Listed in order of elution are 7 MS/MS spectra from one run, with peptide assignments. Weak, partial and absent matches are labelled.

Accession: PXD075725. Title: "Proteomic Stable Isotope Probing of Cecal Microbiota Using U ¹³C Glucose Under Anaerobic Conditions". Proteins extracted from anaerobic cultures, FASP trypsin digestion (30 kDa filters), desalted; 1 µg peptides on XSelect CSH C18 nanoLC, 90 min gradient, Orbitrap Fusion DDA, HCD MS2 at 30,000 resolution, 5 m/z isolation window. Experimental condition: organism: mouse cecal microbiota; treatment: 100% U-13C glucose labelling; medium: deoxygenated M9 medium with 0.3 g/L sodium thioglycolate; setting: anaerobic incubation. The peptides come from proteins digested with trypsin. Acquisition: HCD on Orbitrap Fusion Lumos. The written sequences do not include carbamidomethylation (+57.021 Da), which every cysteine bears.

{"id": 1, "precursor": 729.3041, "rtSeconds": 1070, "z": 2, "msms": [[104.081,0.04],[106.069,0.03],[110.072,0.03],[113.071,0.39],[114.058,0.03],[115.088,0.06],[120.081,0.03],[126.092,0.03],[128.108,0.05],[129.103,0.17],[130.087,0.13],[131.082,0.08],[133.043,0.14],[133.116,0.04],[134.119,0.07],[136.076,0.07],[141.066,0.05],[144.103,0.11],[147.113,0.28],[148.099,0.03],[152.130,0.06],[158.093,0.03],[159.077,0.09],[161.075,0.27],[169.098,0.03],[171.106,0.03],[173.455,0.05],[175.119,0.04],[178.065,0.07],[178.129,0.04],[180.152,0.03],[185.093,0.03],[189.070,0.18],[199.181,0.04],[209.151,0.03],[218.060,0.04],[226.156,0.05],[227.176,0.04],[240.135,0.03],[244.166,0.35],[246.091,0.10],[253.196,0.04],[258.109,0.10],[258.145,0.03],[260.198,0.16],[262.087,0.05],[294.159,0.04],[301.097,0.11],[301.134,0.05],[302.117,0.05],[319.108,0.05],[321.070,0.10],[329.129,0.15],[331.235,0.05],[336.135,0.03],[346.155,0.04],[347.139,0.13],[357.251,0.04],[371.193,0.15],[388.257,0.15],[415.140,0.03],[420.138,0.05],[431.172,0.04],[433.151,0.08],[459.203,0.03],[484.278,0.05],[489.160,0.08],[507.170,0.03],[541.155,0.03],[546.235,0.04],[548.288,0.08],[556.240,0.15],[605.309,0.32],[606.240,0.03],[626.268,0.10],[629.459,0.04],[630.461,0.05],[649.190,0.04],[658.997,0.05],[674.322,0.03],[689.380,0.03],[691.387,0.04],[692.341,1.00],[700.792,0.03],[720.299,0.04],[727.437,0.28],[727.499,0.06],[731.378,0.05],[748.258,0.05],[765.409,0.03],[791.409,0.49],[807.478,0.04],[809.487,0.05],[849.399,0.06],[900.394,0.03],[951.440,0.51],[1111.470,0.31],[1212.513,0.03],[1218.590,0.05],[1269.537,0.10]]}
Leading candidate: GMGTCCVSGCGAIK
Certainty: 0.75
Close rivals: none in contention
Peak assignments:
692.341	y7
951.440	y9
791.409	y8
605.309	y6
1111.470	y10
147.113	y1
161.075	a2
189.070	b2
129.103	y1-H2O
260.198	y2
556.240	y10++
329.129	b4-H2O
388.257	y4
133.043	imm. C(cam)
347.139	b4
130.087	y1-NH3
301.097	int GTC-H2O
626.268	y12-H2O++
246.091	b3
1269.537	y12
321.070	int CC
159.077	int GT
548.288	y5
489.160	b5-H2O
131.082	int GT-CO
420.138	int CCV
262.087	int TC
319.108	int GTC
331.235	y3
748.258	b7-H2O
141.066	int GT-H2O
649.190	b6-H2O
720.299	parent-H2O++
218.060	int GC
507.170	b5
1212.513	y11
700.792	y13++

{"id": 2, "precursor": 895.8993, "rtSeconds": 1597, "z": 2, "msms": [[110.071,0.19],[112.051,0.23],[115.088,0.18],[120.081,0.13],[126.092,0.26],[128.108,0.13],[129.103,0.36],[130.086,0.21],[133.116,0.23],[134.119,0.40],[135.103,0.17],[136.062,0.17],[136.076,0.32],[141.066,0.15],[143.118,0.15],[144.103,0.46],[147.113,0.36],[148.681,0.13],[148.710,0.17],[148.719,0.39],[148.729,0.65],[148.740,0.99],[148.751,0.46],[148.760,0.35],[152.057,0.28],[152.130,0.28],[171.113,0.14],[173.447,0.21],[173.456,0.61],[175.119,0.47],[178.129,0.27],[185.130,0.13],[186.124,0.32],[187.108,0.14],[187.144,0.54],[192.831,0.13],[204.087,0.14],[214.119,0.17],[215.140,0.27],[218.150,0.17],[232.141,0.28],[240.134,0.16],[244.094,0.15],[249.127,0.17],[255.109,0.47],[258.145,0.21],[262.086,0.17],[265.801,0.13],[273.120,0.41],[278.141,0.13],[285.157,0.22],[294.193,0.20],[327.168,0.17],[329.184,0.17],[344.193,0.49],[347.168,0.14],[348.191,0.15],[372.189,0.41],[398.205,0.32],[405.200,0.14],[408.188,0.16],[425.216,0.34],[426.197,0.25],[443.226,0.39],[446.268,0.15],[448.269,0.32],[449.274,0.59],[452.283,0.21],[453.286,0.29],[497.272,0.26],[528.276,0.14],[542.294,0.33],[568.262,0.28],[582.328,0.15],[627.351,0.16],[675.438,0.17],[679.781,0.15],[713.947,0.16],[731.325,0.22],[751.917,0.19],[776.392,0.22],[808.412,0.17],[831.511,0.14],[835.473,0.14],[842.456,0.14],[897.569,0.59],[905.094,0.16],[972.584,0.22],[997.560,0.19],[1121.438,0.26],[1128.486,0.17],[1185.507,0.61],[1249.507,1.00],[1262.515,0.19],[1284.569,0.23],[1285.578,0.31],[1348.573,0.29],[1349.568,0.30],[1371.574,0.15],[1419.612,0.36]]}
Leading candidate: GTNVAVGAENM(ox)YYED(me)K
Certainty: 0.80
Close rivals: GTNVAVGAENM(ox)YYE(me)DK, probability 0.10
Peak assignments under the best match:
1249.507	y10
1185.507	y10-CH4SO
344.193	a4
255.109	b3-H2O
273.120	b3
372.189	b4
443.226	b5
147.113	y1
129.103	y1-H2O
1419.612	y12
425.216	b5-H2O
542.294	b6
136.076	imm. Y
1285.578	y11-CH4SO M+1
1349.568	y11 M+1
1348.573	y11
568.262	y4
1121.438	y8
426.197	b5-NH3
1284.569	y11-CH4SO
285.157	int NVA
731.325	y5
130.086	y1-NH3
258.145	y2-H2O
1128.486	y9-CH4SO
141.066	b2-H2O
405.200	y3

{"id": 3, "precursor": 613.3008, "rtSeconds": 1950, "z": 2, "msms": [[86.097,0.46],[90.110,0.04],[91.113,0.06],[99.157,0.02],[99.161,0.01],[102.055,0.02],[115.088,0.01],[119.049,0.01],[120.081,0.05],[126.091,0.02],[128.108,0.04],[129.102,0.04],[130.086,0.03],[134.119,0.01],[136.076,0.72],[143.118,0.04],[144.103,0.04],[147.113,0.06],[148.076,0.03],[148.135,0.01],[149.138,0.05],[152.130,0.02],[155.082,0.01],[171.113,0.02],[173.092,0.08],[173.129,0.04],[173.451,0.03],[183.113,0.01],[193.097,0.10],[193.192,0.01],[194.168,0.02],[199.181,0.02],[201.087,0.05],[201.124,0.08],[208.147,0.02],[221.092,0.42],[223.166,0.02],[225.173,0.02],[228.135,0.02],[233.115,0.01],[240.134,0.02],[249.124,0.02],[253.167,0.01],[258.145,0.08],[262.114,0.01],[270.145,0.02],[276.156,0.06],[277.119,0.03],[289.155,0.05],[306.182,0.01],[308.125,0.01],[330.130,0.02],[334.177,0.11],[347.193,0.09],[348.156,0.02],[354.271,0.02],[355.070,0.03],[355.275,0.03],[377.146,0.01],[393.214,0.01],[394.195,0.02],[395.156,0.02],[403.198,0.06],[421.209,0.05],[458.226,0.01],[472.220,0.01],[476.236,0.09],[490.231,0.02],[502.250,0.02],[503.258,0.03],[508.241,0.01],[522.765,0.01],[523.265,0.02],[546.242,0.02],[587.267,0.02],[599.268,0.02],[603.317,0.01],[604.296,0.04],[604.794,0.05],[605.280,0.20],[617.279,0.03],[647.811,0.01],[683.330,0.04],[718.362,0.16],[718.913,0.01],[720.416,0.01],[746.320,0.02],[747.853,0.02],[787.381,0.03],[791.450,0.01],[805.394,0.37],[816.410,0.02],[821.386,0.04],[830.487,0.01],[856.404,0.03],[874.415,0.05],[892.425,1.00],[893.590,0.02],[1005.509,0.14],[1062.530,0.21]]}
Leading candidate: YGISSIEEAEK
Certainty: 0.99
Close rivals: none in contention
Mods: none
Calculated monoisotopic mass: 1224.5874 Da
Peak assignments:
892.425	y8
136.076	imm. Y
86.097	imm. L/I
221.092	b2
805.394	y7
1062.530	y10
605.280	y5
718.362	y6
1005.509	y9
334.177	b3
193.097	a2
347.193	y3
476.236	y4
201.124	int IS
258.145	y2-H2O
173.092	int EA-CO
403.198	y7++
276.156	y2
147.113	y1
201.087	int EA
421.209	b4
874.415	y8-H2O
604.794	parent-NH3++
143.118	int GI-CO
173.129	int IS-CO
129.102	y1-H2O
604.296	parent-H2O++
503.258	y9++
130.086	y1-NH3
787.381	y7-H2O
490.231	b5-H2O
587.267	y5-H2O
330.130	int EEA
394.195	y7-H2O++
171.113	int GI
523.265	y10-H2O++ M+1
102.055	imm. E
458.226	y4-H2O
603.317	b6-H2O
393.214	a4
522.765	y10-H2O++
508.241	b5
306.182	a3
183.113	int IS-H2O

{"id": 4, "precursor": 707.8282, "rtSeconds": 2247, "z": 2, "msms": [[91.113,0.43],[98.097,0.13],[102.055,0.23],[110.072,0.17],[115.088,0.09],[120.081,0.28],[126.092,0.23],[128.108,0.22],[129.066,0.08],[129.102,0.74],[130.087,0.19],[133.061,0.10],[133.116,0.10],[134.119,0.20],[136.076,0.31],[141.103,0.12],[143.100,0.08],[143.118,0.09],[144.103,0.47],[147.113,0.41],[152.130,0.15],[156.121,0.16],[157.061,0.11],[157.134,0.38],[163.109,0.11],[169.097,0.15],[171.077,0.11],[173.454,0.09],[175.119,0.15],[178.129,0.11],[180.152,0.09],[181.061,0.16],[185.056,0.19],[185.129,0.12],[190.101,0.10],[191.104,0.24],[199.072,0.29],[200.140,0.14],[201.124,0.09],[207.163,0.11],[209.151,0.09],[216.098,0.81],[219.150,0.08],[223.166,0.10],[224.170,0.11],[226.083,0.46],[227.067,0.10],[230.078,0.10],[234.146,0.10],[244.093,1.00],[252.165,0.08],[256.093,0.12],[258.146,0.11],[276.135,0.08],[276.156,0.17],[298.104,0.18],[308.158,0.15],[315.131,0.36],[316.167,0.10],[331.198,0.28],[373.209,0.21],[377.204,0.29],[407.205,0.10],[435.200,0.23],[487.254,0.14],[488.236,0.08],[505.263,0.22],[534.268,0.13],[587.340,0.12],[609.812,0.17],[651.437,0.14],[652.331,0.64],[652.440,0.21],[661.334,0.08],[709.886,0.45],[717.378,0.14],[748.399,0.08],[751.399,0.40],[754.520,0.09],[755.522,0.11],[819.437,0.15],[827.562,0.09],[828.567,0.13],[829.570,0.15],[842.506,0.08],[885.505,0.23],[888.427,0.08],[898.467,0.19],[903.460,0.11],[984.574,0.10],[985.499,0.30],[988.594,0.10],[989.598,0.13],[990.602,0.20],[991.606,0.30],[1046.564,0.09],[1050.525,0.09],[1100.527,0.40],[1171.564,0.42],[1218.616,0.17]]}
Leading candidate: not identified

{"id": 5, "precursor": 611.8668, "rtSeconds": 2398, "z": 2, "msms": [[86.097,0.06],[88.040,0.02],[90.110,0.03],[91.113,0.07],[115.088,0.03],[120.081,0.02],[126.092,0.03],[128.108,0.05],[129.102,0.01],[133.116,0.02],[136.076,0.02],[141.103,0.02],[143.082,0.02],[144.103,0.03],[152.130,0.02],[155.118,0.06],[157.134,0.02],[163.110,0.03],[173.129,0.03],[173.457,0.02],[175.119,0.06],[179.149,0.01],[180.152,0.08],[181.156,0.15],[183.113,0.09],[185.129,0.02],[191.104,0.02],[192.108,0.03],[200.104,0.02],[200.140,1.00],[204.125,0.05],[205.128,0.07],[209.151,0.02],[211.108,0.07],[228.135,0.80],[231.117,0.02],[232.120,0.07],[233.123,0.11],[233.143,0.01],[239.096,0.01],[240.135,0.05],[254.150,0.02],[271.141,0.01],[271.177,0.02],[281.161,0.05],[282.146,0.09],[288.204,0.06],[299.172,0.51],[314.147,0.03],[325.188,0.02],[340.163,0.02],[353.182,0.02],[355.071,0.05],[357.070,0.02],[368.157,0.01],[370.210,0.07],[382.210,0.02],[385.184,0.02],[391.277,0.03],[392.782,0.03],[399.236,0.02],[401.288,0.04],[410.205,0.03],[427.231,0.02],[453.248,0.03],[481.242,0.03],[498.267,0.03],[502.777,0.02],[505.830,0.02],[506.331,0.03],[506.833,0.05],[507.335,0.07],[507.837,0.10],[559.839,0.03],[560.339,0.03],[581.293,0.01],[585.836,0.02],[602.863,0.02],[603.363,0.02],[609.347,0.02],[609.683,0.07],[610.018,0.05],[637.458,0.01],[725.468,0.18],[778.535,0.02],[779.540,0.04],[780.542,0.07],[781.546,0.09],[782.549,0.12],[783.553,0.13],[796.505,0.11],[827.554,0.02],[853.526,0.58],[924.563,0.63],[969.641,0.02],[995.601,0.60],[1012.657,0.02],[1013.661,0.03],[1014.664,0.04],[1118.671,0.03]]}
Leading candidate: NLAAGANPILLR
Certainty: 0.75
Close rivals: none in contention
Peak assignments:
200.140	a2
228.135	b2
924.563	y9
995.601	y10
853.526	y8
299.172	b3
725.468	y6
796.505	y7
282.146	b3-NH3
370.210	b4
211.108	b2-NH3
175.119	y1
86.097	imm. L/I
288.204	y2
281.161	b3-H2O
401.288	y3
115.088	int AA-CO
410.205	b5-NH3
481.242	b6-NH3
498.267	b6
314.147	int AGAN
427.231	b5
325.188	int NPI
200.104	int AAG
603.363	parent-H2O++ M+1
143.082	int AA
185.129	int LA
271.177	a3
353.182	b4-NH3
602.863	parent-H2O++
340.163	int GANP
399.236	a5
157.134	int LA-CO
271.141	int AAGA

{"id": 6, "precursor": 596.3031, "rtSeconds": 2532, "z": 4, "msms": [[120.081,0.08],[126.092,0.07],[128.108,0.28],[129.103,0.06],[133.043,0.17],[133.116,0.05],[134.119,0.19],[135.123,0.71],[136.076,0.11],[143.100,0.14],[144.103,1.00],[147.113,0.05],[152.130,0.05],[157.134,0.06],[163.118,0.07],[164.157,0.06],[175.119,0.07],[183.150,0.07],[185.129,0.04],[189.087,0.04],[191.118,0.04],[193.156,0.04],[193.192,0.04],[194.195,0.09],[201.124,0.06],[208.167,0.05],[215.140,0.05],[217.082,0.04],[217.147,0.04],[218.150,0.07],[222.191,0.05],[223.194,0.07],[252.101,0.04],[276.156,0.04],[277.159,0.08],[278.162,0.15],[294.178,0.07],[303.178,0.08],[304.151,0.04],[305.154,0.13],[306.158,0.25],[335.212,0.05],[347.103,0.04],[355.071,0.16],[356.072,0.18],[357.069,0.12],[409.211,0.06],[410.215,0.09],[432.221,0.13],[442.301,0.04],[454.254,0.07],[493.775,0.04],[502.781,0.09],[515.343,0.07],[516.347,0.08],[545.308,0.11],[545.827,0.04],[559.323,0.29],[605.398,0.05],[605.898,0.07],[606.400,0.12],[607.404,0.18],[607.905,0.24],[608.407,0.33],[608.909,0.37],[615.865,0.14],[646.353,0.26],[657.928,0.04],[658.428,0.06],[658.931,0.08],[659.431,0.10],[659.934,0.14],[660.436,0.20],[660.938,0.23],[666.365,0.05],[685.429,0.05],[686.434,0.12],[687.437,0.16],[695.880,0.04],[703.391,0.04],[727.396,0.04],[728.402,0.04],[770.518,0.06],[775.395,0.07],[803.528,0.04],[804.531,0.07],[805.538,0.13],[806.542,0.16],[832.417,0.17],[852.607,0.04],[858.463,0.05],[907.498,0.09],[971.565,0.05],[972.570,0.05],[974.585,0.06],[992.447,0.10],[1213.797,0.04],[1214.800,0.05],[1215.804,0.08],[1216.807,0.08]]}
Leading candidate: not identified

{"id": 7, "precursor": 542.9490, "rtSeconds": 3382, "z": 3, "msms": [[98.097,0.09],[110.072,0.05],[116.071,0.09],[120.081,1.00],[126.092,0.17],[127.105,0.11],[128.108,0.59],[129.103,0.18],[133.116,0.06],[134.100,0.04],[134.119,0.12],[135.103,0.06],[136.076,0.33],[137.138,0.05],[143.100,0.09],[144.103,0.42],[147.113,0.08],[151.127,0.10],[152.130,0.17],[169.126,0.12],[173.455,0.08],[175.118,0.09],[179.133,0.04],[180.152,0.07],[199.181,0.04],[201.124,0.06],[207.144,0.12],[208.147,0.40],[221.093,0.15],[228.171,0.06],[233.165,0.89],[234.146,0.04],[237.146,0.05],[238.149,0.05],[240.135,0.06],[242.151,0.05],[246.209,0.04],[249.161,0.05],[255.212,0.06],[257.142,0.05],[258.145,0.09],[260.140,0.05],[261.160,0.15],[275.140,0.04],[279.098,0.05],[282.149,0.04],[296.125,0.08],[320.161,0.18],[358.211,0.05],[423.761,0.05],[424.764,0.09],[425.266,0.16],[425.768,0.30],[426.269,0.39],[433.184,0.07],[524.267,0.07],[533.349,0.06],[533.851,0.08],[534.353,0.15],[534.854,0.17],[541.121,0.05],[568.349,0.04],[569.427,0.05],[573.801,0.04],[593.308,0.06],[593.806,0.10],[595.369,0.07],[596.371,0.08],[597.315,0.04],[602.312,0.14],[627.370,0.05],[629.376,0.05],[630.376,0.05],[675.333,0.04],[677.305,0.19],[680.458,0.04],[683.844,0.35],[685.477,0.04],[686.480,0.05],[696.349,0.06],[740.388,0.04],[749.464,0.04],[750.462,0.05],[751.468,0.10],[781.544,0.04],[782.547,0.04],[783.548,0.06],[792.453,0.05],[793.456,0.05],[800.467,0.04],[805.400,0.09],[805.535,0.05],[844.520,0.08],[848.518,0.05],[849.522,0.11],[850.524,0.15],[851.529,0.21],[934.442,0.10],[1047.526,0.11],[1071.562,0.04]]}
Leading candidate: FIYGVLEKPFHNY
Certainty: 0.99
Close rivals: none in contention
Mods: none
Calculated monoisotopic mass: 1625.8242 Da
Peak assignments:
120.081	imm. F
233.165	a2
683.844	y11++
136.076	imm. Y
677.305	y5
320.161	int YGV
261.160	b2
602.312	y10++
1047.526	y8
934.442	y7
805.400	y6
296.125	y2
433.184	y3
524.267	y8++
593.308	y10-H2O++
110.072	imm. H
279.098	y2-NH3
573.801	y9++
675.333	y11-NH3++
740.388	y12++